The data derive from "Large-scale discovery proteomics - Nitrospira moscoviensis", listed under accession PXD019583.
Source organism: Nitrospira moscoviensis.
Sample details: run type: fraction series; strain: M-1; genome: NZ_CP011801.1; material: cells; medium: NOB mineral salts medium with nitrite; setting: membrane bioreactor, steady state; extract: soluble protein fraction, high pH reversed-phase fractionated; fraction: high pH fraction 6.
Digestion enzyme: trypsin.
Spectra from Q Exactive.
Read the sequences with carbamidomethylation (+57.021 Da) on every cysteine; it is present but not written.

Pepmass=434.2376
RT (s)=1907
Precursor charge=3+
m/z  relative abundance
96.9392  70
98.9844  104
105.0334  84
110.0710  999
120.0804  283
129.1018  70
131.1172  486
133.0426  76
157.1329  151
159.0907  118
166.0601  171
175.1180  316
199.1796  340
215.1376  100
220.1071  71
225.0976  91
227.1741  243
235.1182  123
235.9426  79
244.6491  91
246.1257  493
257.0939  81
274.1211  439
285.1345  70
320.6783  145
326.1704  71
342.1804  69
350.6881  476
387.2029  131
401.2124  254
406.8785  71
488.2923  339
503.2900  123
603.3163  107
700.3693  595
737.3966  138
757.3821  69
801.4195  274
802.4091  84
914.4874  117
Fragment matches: 175.1180 is y1 +R | 488.2923 is y4 +GQK | 244.6491 is y4++ | 603.3163 is y5 +D | 700.3693 is y6 +P | 350.6881 is y6++ | 801.4195 is y7 +T | 401.2124 is y7++ | 274.1211 is b2 +LC | 387.2029 is b3 +L | 246.1257 is a2 | 199.1796 is internal LI-CO | 215.1376 is internal IT | 227.1741 is internal LI | 133.0426 is Imm-C(cam)
Peptide candidates:
1) LCLITPDGQKR, 99%
Modified residues: only the fixed ones | Molecular formula: C55H97N17O17S | Theoretical neutral mass: 1299.6969 Da | Error: -4.6 ppm | Bond coverage: 7 of 10 | Taxon: Nitrospira moscoviensis | Precursor neutral mass: 1299.691 Da